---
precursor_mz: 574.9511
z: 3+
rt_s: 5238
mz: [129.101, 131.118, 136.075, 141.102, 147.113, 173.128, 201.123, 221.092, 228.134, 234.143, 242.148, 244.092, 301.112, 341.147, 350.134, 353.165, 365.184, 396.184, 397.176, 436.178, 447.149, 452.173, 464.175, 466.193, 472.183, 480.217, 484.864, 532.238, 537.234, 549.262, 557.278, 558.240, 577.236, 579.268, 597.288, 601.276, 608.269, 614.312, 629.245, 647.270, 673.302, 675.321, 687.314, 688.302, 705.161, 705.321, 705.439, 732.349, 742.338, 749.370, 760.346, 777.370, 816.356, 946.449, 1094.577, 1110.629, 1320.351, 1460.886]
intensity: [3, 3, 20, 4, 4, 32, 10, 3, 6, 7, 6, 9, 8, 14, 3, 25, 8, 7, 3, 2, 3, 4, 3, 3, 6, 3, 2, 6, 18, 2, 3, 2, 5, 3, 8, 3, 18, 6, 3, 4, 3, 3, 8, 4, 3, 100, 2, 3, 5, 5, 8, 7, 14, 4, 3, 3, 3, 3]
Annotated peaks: 147.113 -> y1 +K | 234.143 -> y2 +S | 365.184 -> y3 +M | 537.234 -> y5 +GD | 608.269 -> y6 +A | 705.321 -> y7 +P | 353.165 -> y7^2 | 201.123 -> b2 +SL | 614.312 -> b6 | 777.370 -> b7 +Y | 129.101 -> y1-18 | 687.314 -> y7-18 | 816.356 -> y8-17 | 597.288 -> b6-17 | 760.346 -> b7-17 | 173.128 -> a2 | 221.092 -> internal GY | 228.134 -> internal LN | 242.148 -> internal LQ | 244.092 -> internal NE | 301.112 -> internal NEG | 341.147 -> internal PAGD | 350.134 -> internal EGY | 464.175 -> internal NEGY | 472.183 -> internal PAGDM | 136.075 -> immonium Y
Interpretation: SLLNEGYLQPAGDMSK (99%)
Precursor mass error: +1.2 ppm; Bond coverage: 9 of 15; From protein: Pleckstrin (PLEK, P08567); Residues: 183-198; Order not fixed by the main ion series: S1-L2, L3-G6, L8-Q9, G12-D13

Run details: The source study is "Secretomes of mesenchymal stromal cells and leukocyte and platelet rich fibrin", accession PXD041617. The sample originates from Homo sapiens. Sample details: material: L-PRF conditioned medium; extract: conditioned medium, 3 kDa ultrafiltration. The protein sample was treated with trypsin for digestion. Recorded with HCD fragmentation (instrument: LTQ Orbitrap Elite).